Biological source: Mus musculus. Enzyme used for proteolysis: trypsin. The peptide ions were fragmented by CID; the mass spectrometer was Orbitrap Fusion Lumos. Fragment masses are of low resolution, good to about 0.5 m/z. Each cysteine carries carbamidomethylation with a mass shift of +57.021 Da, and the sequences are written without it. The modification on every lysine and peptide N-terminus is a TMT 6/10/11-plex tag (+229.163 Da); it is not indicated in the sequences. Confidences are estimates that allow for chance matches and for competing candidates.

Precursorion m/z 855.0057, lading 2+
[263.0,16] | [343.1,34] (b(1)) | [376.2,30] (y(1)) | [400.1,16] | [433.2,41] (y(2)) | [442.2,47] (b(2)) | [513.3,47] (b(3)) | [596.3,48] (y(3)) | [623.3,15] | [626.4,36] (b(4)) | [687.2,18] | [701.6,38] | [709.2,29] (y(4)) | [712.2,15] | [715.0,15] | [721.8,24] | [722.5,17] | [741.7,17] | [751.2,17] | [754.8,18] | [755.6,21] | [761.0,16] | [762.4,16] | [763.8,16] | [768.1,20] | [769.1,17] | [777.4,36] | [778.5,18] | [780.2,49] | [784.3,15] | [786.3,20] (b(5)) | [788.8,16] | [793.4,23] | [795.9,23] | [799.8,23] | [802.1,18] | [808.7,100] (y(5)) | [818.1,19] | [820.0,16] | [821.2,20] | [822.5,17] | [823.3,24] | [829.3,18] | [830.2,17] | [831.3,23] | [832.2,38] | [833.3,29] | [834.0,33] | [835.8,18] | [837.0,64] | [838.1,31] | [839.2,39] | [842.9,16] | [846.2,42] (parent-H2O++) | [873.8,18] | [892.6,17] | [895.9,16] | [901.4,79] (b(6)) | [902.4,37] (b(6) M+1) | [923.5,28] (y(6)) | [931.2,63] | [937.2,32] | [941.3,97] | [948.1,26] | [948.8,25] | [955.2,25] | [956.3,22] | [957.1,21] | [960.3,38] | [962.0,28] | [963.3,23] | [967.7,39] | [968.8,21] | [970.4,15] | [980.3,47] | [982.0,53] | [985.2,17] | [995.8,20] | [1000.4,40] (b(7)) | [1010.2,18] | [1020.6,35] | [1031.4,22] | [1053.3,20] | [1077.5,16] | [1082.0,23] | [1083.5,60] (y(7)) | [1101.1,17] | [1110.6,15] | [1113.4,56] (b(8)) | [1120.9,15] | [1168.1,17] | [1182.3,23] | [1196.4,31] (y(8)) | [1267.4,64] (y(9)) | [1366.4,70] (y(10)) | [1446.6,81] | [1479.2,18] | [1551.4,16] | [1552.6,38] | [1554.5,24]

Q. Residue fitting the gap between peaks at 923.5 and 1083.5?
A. They sit 160.0 apart, and that matches cysteine (C) with carbamidomethylation (residue mass 160.0).

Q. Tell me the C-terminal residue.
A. That is lysine (K).

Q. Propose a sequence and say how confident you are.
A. LVALCDVLYGK
Certainty: 0.99

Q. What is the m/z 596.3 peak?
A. m/z: 596.3 | Ion: y(3) | Description: the last 3 residues (YGK), charge 1+

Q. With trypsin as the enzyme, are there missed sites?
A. Missed sites: 0.

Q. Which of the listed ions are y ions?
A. y1, y2, y3, y4, y5, y6, y7, y8, y9 and y10.